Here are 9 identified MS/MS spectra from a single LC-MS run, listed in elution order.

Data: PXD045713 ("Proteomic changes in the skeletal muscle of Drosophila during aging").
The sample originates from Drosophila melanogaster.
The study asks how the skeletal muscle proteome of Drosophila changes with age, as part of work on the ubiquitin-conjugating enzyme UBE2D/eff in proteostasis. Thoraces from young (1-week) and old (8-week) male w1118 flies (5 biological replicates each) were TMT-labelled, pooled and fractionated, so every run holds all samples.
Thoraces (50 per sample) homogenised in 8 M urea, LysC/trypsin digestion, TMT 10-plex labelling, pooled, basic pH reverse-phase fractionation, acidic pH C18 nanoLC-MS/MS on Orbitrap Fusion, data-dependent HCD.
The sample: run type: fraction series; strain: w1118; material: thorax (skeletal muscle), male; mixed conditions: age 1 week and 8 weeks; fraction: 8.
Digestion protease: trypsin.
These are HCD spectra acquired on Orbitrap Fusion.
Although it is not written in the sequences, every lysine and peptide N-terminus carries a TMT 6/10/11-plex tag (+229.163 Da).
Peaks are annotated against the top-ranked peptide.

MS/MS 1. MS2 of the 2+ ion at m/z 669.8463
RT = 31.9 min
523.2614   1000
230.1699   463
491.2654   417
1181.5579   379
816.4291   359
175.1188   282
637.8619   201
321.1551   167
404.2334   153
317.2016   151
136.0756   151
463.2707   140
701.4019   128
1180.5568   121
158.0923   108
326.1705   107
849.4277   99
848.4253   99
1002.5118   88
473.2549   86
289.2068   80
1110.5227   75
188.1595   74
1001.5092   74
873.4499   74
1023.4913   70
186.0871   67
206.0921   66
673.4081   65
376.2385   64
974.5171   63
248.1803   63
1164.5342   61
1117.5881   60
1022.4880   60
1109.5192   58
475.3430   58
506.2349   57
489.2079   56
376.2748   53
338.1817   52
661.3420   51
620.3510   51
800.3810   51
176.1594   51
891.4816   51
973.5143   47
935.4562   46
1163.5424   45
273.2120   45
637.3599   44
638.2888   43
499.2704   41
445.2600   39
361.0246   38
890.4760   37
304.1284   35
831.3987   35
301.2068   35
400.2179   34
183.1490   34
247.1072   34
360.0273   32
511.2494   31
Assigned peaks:
- 175.1188: y1
- 338.1817: y2
- 523.2614: y4
- 638.2888: y5
- 848.4253: y7
- 935.4562: y8
- 1022.4880: y9
- 317.2016: b1
- 404.2334: b2
- 491.2654: b3
- 701.4019: b5
- 816.4291: b6
- 873.4499: b7
- 1001.5092: b8
- 158.0923: y1-NH3
- 321.1551: y2-NH3
- 506.2349: y4-NH3
- 831.3987: y7-NH3
- 473.2549: b3-H2O
- 289.2068: a1
- 376.2385: a2
- 463.2707: a3
- 673.4081: a5
- 973.5143: a8
- 186.0871: internal-GQ
- 326.1705: internal-PLD
- 511.2494: internal-PLDGQ
- 136.0756: immonium Y
- 230.1699: cleaved tag
- 849.4277: y7 M+1
- 1002.5118: b8 M+1
- 1023.4913: y9 M+1
Candidate peptides:
1. SSSPLDGQYR | 0.99
Mods: only the fixed ones
Calculated monoisotopic mass: 1337.6778 Da
Matched intensity: 69%
Backbone bonds with an ion: 8 of 9
Source protein: Paramyosin, short form (Prm, P35416)
Protein positions: 221-230
Protein's organism: Drosophila melanogaster
Order taken from the database: P4-L5

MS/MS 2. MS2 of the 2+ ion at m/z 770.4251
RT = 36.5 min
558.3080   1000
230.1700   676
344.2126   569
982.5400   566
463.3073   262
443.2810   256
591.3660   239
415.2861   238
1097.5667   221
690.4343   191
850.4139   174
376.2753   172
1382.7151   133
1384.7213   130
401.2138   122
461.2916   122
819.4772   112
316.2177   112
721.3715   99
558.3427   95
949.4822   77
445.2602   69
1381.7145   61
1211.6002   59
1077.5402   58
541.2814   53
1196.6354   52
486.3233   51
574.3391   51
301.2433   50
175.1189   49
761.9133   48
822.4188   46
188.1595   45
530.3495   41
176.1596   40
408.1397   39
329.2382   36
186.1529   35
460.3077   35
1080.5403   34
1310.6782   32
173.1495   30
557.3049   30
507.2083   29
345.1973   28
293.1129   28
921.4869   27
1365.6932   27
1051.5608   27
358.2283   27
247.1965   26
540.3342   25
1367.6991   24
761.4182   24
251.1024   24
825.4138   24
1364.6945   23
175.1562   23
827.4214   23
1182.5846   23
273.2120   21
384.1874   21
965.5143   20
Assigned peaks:
- 376.2753: y1
- 463.3073: y2
- 591.3660: y3
- 690.4343: y4
- 819.4772: y5
- 982.5400: y6
- 1097.5667: y7
- 1196.6354: y8
- 344.2126: b1
- 443.2810: b2
- 558.3080: b3
- 721.3715: b4
- 850.4139: b5
- 949.4822: b6
- 1077.5402: b7
- 574.3391: y3-NH3
- 965.5143: y6-NH3
- 1080.5403: y7-NH3
- 541.2814: b3-NH3
- 316.2177: a1
- 415.2861: a2
- 822.4188: a5
- 921.4869: a6
- 761.4182: p-H2O^2
- 761.9133: p-NH3^2
- 293.1129: internal-YE
- 408.1397: internal-DYE
- 507.2083: internal-VDYE
- 230.1700: cleaved tag
Candidate peptides:
1. NVDYEVQSK | 0.99
Mods: only the fixed ones
Calculated monoisotopic mass: 1538.8346 Da
Matched intensity: 77%
Backbone bonds with an ion: 8 of 8
Source protein: NADH dehydrogenase [ubiquinone] 1 alpha subcomplex subunit 10, mitochondrial (ND-42, P91929)
Protein positions: 250-258
Protein's organism: Drosophila melanogaster
Order taken from the database: none

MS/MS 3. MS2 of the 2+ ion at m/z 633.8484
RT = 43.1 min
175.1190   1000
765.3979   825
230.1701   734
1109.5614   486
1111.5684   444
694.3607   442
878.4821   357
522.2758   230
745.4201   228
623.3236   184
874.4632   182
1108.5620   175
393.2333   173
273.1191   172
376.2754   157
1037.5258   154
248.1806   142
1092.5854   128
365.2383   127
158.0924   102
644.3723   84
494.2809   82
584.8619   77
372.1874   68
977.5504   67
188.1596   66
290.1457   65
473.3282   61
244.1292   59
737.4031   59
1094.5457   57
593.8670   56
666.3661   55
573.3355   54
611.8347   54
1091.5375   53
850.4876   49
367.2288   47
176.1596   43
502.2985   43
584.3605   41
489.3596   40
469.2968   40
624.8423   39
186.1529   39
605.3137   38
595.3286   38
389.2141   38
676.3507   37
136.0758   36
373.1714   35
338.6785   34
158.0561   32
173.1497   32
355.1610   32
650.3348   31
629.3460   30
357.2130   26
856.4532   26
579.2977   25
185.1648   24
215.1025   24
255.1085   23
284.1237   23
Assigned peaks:
- 175.1190: y1
- 290.1457: y2
- 389.2141: y3
- 502.2985: y4
- 573.3355: y5
- 644.3723: y6
- 745.4201: y7
- 874.4632: y8
- 393.2333: b1
- 522.2758: b2
- 623.3236: b3
- 694.3607: b4
- 765.3979: b5
- 878.4821: b6
- 977.5504: b7
- 1092.5854: b8
- 158.0924: y1-NH3
- 273.1191: y2-NH3
- 372.1874: y3-NH3
- 856.4532: y8-H2O
- 605.3137: b3-H2O
- 676.3507: b4-H2O
- 365.2383: a1
- 494.2809: a2
- 595.3286: a3
- 666.3661: a4
- 737.4031: a5
- 850.4876: a6
- 624.8423: p-H2O^2
- 215.1025: internal-VD
- 244.1292: internal-TAA
- 357.2130: internal-TAAL
- 373.1714: internal-ETAA
- 136.0758: immonium Y
- 230.1701: cleaved tag
Candidate peptides:
1. YETAALVDR | 0.99
Mods: only the fixed ones
Calculated monoisotopic mass: 1265.6819 Da
Matched intensity: 70%
Backbone bonds with an ion: 8 of 8
Source protein: Hillarin (Hil, Q0E908)
Protein positions: 283-291
Protein's organism: Drosophila melanogaster
Order taken from the database: none

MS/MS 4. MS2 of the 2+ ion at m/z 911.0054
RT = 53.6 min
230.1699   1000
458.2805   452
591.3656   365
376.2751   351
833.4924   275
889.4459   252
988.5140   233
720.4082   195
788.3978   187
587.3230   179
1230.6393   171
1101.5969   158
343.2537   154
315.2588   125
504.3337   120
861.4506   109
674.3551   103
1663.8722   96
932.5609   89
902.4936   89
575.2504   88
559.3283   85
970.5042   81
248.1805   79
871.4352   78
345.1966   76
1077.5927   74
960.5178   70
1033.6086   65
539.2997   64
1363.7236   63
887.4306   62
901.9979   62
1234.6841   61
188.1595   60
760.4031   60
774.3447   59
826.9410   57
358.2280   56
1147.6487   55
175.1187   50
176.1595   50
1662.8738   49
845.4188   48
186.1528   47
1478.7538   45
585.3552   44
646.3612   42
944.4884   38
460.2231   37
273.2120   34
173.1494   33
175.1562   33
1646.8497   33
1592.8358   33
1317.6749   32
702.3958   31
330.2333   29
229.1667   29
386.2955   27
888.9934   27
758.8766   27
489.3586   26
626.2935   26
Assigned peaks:
- 376.2751: y1
- 504.3337: y2
- 591.3656: y3
- 720.4082: y4
- 833.4924: y5
- 932.5609: y6
- 1033.6086: y7
- 1147.6487: y8
- 1234.6841: y9
- 1363.7236: y10
- 1478.7538: y11
- 343.2537: b1
- 458.2805: b2
- 587.3230: b3
- 674.3551: b4
- 788.3978: b5
- 889.4459: b6
- 988.5140: b7
- 1101.5969: b8
- 1230.6393: b9
- 1317.6749: b10
- 702.3958: y4-H2O
- 871.4352: b6-H2O
- 970.5042: b7-H2O
- 315.2588: a1
- 559.3283: a3
- 646.3612: a4
- 760.4031: a5
- 861.4506: a6
- 960.5178: a7
- 901.9979: p-H2O^2
- 902.4936: p-NH3^2
- 230.1699: cleaved tag
Candidate peptides:
1. LDESNTVLESQK | 0.99
Mods: only the fixed ones
Calculated monoisotopic mass: 1819.9933 Da
Matched intensity: 78%
Backbone bonds with an ion: 11 of 11
Source protein: Restin homolog (CLIP-190, Q9VJE5)
Protein positions: 1401-1412
Protein's organism: Drosophila melanogaster
Order taken from the database: none

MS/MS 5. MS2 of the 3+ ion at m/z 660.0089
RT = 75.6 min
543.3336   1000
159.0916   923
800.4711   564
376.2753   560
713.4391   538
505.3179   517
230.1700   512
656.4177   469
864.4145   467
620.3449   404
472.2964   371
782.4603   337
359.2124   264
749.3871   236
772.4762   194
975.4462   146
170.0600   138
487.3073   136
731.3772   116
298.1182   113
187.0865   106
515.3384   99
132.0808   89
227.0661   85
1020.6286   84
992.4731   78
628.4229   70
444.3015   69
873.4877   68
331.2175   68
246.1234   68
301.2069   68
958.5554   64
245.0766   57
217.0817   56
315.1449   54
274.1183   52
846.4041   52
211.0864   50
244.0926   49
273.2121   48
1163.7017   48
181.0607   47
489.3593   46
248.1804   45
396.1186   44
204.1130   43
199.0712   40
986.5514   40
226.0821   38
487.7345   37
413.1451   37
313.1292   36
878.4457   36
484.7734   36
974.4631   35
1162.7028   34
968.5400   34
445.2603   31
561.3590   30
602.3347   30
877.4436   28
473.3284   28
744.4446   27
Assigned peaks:
- 376.2753: y1
- 505.3179: y2
- 620.3449: y3
- 749.3871: y4
- 864.4145: y5
- 992.4731: y6
- 359.2124: b1
- 472.2964: b2
- 543.3336: b3
- 656.4177: b4
- 713.4391: b5
- 800.4711: b6
- 986.5514: b7
- 487.3073: y2-H2O
- 602.3347: y3-H2O
- 731.3772: y4-H2O
- 846.4041: y5-H2O
- 974.4631: y6-H2O
- 975.4462: y6-NH3
- 487.7345: y6-H2O^2
- 782.4603: b6-H2O
- 968.5400: b7-H2O
- 331.2175: a1
- 444.3015: a2
- 515.3384: a3
- 628.4229: a4
- 772.4762: a6
- 958.5554: a7
- 217.0817: internal-DE-CO
- 227.0661: internal-DE-H2O
- 244.0926: internal-QD
- 245.0766: internal-DE
- 246.1234: internal-SW-CO
- 274.1183: internal-SW
- 315.1449: internal-WQ
- 159.0916: immonium W
- 230.1700: cleaved tag
Candidate peptides:
1. ELAIGSWQDEDEK | 0.99
Mods: only the fixed ones
Calculated monoisotopic mass: 1977.0097 Da
Matched intensity: 86%
Backbone bonds with an ion: 12 of 12
Source protein: LD33138p (Mtx2, Q9VW58)
Protein positions: 101-113
Protein's organism: Drosophila melanogaster
Order taken from the database: none

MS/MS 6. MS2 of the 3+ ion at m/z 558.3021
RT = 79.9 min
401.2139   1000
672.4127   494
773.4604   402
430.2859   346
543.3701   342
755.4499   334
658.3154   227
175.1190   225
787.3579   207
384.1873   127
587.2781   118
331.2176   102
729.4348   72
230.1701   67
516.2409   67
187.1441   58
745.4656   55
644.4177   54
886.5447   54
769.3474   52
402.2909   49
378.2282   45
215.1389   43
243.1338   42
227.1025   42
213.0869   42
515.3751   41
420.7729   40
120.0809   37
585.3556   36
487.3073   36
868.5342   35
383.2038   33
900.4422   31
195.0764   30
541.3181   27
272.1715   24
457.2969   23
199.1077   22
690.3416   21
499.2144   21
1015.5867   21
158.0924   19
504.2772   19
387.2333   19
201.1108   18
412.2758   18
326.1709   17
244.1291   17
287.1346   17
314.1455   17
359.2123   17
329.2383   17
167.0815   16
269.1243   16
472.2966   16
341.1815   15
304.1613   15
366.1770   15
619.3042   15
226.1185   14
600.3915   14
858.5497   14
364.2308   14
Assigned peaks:
- 175.1190: y1
- 304.1613: y2
- 401.2139: y3
- 201.1108: y3^2
- 516.2409: y4
- 587.2781: y5
- 658.3154: y6
- 787.3579: y7
- 900.4422: y8
- 331.2176: b1
- 430.2859: b2
- 543.3701: b3
- 672.4127: b4
- 773.4604: b5
- 886.5447: b6
- 1015.5867: b7
- 158.0924: y1-NH3
- 287.1346: y2-NH3
- 383.2038: y3-H2O
- 384.1873: y3-NH3
- 499.2144: y4-NH3
- 769.3474: y7-H2O
- 412.2758: b2-H2O
- 755.4499: b5-H2O
- 868.5342: b6-H2O
- 402.2909: a2
- 515.3751: a3
- 644.4177: a4
- 745.4656: a5
- 858.5497: a6
- 187.1441: internal-TL-CO
- 199.1077: internal-PE-CO
- 213.0869: internal-DP
- 215.1389: internal-TL
- 227.1025: internal-PE
- 243.1338: internal-IE
- 230.1701: cleaved tag
Candidate peptides:
1. TVIETLEAADPER | 0.99
Mods: only the fixed ones
Calculated monoisotopic mass: 1671.8882 Da
Matched intensity: 88%
Backbone bonds with an ion: 12 of 12
Source protein: Probable prefoldin subunit 2 (Pfdn2, Q9VTE5)
Protein positions: 45-57
Protein's organism: Drosophila melanogaster
Order taken from the database: none

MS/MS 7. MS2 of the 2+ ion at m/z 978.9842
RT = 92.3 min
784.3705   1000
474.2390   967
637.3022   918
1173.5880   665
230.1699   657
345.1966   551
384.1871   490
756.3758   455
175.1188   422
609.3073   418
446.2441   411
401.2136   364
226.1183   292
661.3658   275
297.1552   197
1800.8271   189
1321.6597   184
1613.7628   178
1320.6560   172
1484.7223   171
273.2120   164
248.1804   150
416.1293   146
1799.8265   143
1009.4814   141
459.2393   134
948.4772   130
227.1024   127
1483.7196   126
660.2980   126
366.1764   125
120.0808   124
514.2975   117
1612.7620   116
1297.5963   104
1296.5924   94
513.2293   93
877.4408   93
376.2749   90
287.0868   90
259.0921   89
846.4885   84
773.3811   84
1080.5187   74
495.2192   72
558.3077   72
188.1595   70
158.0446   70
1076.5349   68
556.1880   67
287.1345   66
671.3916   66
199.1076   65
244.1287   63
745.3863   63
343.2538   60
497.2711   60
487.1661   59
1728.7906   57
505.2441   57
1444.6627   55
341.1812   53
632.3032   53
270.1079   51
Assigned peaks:
- 175.1188: y1
- 401.2136: y3
- 514.2975: y4
- 661.3658: y5
- 877.4408: y7
- 948.4772: y8
- 1076.5349: y9
- 1173.5880: y10
- 1320.6560: y11
- 1483.7196: y12
- 1612.7620: y13
- 345.1966: b1
- 474.2390: b2
- 637.3022: b3
- 784.3705: b4
- 1009.4814: b6
- 1080.5187: b7
- 1296.5924: b9
- 287.1345: y2-NH3
- 384.1871: y3-NH3
- 497.2711: y4-NH3
- 773.3811: y6-NH3
- 446.2441: a2
- 609.3073: a3
- 756.3758: a4
- 199.1076: internal-PE-CO
- 226.1183: internal-PQ
- 227.1024: internal-PE
- 297.1552: internal-PQA
- 513.2293: internal-PQASE
- 660.2980: internal-PQASEF
- 120.0808: immonium F
- 230.1699: cleaved tag
- 1297.5963: b9 M+1
- 1321.6597: y11 M+1
- 1484.7223: y12 M+1
- 1613.7628: y13 M+1
Candidate peptides:
1. DEYFPQASEFLPER | 0.99
Mods: only the fixed ones
Calculated monoisotopic mass: 1955.9468 Da
Matched intensity: 82%
Backbone bonds with an ion: 11 of 13
Source protein: Probable cytochrome P450 12a4, mitochondrial (Cyp12a4, Q9VE00)
Protein positions: 434-447
Protein's organism: Drosophila melanogaster
Order taken from the database: S8-E9, P12-E13

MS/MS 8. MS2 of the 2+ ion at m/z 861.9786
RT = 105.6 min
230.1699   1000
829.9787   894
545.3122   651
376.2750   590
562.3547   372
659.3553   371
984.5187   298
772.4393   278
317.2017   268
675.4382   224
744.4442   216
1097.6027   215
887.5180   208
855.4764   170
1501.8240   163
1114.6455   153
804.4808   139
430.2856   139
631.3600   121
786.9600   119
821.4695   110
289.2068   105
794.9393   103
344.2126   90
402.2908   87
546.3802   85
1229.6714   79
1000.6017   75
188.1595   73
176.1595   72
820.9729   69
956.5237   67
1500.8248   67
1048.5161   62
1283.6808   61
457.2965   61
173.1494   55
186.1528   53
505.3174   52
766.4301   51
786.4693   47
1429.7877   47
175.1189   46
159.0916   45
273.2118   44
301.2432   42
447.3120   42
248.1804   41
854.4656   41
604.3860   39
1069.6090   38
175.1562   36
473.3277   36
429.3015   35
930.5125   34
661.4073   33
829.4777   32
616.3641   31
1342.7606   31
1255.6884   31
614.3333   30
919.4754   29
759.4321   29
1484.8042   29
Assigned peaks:
- 376.2750: y1
- 562.3547: y2
- 675.4382: y3
- 804.4808: y4
- 317.2017: b1
- 430.2856: b2
- 545.3122: b3
- 659.3553: b4
- 772.4393: b5
- 919.4754: b6
- 1048.5161: b7
- 786.4693: y4-H2O
- 887.5180: y5-CH4SO
- 1000.6017: y6-CH4SO
- 1114.6455: y7-CH4SO
- 1229.6714: y8-CH4SO
- 1342.7606: y9-CH4SO
- 855.4764: b6-CH4SO
- 984.5187: b7-CH4SO
- 1097.6027: b8-CH4SO
- 1283.6808: b9-CH4SO
- 289.2068: a1
- 402.2908: a2
- 631.3600: a4
- 744.4442: a5
- 829.9787: p-CH4SO^2
- 159.0916: immonium W
- 230.1699: cleaved tag
Candidate peptides:
1. SLDNLM(+15.99)ELWK | 0.99
Mods: oxidation on M6
Calculated monoisotopic mass: 1721.9428 Da
Matched intensity: 77%
Backbone bonds with an ion: 9 of 9
Source protein: Short stop, isoform H (shot, A1Z9J3)
Protein positions: 1121-1130
Protein's organism: Drosophila melanogaster
Order taken from the database: none

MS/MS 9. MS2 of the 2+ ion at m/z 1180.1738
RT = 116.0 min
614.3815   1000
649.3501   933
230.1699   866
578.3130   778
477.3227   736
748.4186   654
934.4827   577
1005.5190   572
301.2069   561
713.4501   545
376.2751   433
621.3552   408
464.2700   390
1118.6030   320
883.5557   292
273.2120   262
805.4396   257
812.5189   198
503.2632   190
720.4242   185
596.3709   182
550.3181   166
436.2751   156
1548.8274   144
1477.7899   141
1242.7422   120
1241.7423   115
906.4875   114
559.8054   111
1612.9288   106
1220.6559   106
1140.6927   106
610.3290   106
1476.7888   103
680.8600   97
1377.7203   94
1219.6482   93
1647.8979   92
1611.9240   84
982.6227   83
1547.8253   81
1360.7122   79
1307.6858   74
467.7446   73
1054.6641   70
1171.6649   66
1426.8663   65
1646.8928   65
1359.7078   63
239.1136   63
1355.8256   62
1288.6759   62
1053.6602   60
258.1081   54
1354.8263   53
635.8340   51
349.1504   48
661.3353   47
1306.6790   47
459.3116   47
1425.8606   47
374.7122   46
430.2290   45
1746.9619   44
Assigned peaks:
- 376.2751: y1
- 477.3227: y2
- 614.3815: y3
- 713.4501: y4
- 812.5189: y5
- 883.5557: y6
- 982.6227: y7
- 1053.6602: y8
- 1140.6927: y9
- 1241.7423: y10
- 1354.8263: y11
- 1425.8606: y12
- 1611.9240: y14
- 301.2069: b1
- 464.2700: b2
- 578.3130: b3
- 649.3501: b4
- 748.4186: b5
- 805.4396: b6
- 934.4827: b7
- 1005.5190: b8
- 1118.6030: b9
- 1219.6482: b10
- 1306.6790: b11
- 1377.7203: b12
- 1476.7888: b13
- 1547.8253: b14
- 1646.8928: b15
- 459.3116: y2-H2O
- 596.3709: y3-H2O
- 1288.6759: b11-H2O
- 1359.7078: b12-H2O
- 273.2120: a1
- 436.2751: a2
- 550.3181: a3
- 621.3552: a4
- 720.4242: a5
- 906.4875: a7
- 1171.6649: p-NH3^2
- 239.1136: internal-HT
- 258.1081: internal-GEA
- 349.1504: internal-YNA
- 230.1699: cleaved tag
- 1054.6641: y8 M+1
- 1220.6559: b10 M+1
- 1242.7422: y10 M+1
- 1307.6858: b11 M+1
- 1355.8256: y11 M+1
- 1360.7122: b12-H2O M+1
- 1426.8663: y12 M+1
- 1477.7899: b13 M+1
- 1548.8274: b14 M+1
- 1612.9288: y14 M+1
- 1647.8979: b15 M+1
Candidate peptides:
1. AYNAVGEAITSAVAVVHTK | 0.99
Mods: only the fixed ones
Calculated monoisotopic mass: 2358.3313 Da
Matched intensity: 94%
Backbone bonds with an ion: 18 of 18
Source protein: Titin (sls, Q9I7U4)
Protein positions: 1634-1652
Protein's organism: Drosophila melanogaster
Order taken from the database: none